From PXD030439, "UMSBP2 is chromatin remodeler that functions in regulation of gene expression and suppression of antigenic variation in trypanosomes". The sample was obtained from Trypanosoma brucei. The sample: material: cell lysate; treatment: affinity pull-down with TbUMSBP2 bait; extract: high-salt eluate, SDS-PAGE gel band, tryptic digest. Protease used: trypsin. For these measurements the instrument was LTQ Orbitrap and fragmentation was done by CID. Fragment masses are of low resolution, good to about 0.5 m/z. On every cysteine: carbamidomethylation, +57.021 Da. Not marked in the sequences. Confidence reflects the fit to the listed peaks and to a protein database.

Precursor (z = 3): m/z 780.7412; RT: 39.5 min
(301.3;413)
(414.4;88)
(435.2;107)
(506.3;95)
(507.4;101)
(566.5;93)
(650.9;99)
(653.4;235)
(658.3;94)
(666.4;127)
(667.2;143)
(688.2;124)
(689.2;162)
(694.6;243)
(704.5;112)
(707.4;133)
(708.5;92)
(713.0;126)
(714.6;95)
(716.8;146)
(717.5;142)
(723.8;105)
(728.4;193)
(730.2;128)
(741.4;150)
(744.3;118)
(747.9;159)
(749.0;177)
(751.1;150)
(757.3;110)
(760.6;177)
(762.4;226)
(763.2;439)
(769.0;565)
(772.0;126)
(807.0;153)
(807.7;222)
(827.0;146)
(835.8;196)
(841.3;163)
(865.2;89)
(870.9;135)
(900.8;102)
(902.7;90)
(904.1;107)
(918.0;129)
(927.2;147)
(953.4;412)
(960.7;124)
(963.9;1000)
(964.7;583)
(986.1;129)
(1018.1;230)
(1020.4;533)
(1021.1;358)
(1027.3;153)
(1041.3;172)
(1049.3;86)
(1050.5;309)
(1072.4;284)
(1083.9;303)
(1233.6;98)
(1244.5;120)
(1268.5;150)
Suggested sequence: LQQPVQLSCTLCLAENAIGPK, probability 0.90
Modified residues: only the fixed ones
Chemical formula: C100H170N28O32S2
Precursor mass error: +1.7 ppm
Bond coverage: 10 of 20
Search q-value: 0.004
Protein match: Aminopeptidase, putative (Tb11.02.4440, Q385B0)
Organism: Trypanosoma brucei
Precursor neutral mass: 2339.202 Da
Order not shown by the fragments: L1-Q2, P4-V5, L7-S8, C9-L11, C12-A14, E15-A17, P20-K21
Labelled peaks: 301.3 = y3+ +GPK, 414.4 = y4+ +I, 728.4 = y7+ +ENA, 1072.4 = y10+ +CLA, 723.8 = y13++ +CTL, 986.1 = y18++, 1050.5 = y19++ +Q, 566.5 = b5+, 694.6 = b6+ +Q, 807.0 = b14++, 963.9 = b17++ +ENA, 1020.4 = b18++ +I, 1049.3 = b19++ +G